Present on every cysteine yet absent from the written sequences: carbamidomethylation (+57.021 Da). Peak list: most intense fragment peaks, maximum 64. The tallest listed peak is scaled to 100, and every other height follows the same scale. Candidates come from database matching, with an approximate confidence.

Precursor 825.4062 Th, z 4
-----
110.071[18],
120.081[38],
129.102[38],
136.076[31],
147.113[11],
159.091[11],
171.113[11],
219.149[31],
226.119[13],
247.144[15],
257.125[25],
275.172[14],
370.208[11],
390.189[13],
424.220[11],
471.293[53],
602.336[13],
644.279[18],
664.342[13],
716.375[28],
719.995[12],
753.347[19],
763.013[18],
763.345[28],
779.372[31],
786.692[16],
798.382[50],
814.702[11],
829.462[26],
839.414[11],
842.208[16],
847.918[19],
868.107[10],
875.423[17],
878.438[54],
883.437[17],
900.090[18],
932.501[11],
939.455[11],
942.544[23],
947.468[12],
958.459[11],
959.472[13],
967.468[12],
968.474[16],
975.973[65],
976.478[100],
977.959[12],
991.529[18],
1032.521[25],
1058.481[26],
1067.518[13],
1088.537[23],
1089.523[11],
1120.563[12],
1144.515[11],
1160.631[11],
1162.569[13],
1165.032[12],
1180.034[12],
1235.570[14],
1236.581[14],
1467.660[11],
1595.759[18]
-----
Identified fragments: 976.478 b9 | 975.973 y19^2 | 471.293 y5 | 798.382 y15^2 | 129.102 y1-H2O | 120.081 F immonium | 219.149 a2 | 716.375 y7 | 829.462 y8 | 1032.521 y20^2 | 257.125 int GQA | 942.544 y9 | 847.918 y16^2 | 1595.759 y15 | 883.437 y17^2 | 875.423 b8 | 247.144 b2 | 1236.581 b11 M+1 | 275.172 y3 | 1235.570 b11 | 1162.569 y11-H2O | 602.336 y6 | 967.468 y19-NH3^2 | 947.468 y18^2 | 171.113 int IG | 958.459 b9-H2O | 370.208 int IGQA | 147.113 y1 | 839.414 y16-NH3^2
Suggested sequence: VFDKNDGVTMQIGQAVPGFNEALLNMPVGAK plus a potassium ion in place of a proton (+37.956 Da), site not determined
Confidence: very likely, 90%
Measured neutral mass: 3297.596 Da

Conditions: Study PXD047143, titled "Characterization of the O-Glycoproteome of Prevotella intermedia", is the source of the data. Origin (species): Prevotella intermedia ATCC 25611 = DSM 20706. The sample: strain: ATCC 25611. For digestion, trypsin was used. MS instrument: Orbitrap Fusion Lumos.